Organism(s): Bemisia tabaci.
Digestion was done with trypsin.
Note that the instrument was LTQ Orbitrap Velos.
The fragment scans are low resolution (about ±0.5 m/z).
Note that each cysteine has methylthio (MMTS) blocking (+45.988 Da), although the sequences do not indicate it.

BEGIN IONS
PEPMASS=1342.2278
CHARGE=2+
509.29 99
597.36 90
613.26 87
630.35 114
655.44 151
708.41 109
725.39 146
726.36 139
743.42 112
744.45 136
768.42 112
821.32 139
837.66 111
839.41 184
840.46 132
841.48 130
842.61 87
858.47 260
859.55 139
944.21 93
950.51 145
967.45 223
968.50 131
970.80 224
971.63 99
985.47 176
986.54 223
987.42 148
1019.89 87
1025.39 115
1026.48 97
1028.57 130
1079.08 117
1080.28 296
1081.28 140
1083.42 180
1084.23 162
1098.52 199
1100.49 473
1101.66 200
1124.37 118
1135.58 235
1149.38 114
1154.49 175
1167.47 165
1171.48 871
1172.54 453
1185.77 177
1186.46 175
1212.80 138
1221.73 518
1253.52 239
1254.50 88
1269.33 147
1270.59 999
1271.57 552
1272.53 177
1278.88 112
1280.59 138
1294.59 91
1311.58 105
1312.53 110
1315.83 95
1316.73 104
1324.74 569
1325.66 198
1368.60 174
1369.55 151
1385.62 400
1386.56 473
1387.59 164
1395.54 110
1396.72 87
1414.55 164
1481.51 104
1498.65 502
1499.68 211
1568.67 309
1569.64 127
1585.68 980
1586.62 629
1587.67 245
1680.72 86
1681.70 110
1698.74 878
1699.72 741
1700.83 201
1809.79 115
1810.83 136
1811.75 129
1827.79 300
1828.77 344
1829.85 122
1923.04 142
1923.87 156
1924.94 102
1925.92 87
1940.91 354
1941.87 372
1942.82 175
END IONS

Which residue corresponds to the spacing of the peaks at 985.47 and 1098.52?
The separation is 113.05, consistent with leucine or isoleucine (L/I) at residue mass 113.08.

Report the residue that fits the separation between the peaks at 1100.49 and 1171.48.
The difference is 70.99, which corresponds to alanine (A), residue mass 71.04.

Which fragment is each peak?
y5 (630.35) | y7 +NN (858.47) | y8 +K (986.54) | y9 +N (1100.49) | y10 +A (1171.48) | y11 +V (1270.59) | y12 +D (1385.62) | y13 +L (1498.65) | y14 +S (1585.68) | y15 +L (1698.74) | y16 +E (1827.79) | y17 +L (1940.91) | y18++ +D (1028.57) | y19++ +T (1079.08) | y20++ +I (1135.58) | y22++ +AT (1221.73) | b9 (985.47) | b10 +L (1098.52) | y9-NH3 (1083.42) | y10-NH3 (1154.49) | y11-NH3 (1253.52) | y12-NH3 (1368.60) | y14-NH3 (1568.67) | y16-H2O (1809.79) | b9-H2O (967.45) | b11-H2O (1167.47) | b12-H2O (1280.59) | b13-H2O (1395.54) | b16-NH3 (1680.72) | y7 M+1 (859.55) | b9-H2O M+1 (968.50) | y8 M+1 (987.42) | y9 M+1 (1101.66) | y10 M+1 (1172.54) | y11-NH3 M+1 (1254.50) | y11 M+1 (1271.57) | y12-NH3 M+1 (1369.55) | b13-H2O M+1 (1396.72) | y13 M+1 (1499.68) | y14-NH3 M+1 (1569.64) | y14 M+1 (1586.62) | y15 M+1 (1699.72) | y16 M+1 (1828.77) | y17 M+1 (1941.87)

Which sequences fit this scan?
LQATITDLELSLDVANKNNLELQK
Posterior probability: 99%

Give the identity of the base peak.
Assignment for m/z 1270.59: y11, i.e. the last 11 residues (VANKNNLELQK), charge 1+.

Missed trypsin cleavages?
Uncut after K17; total 1.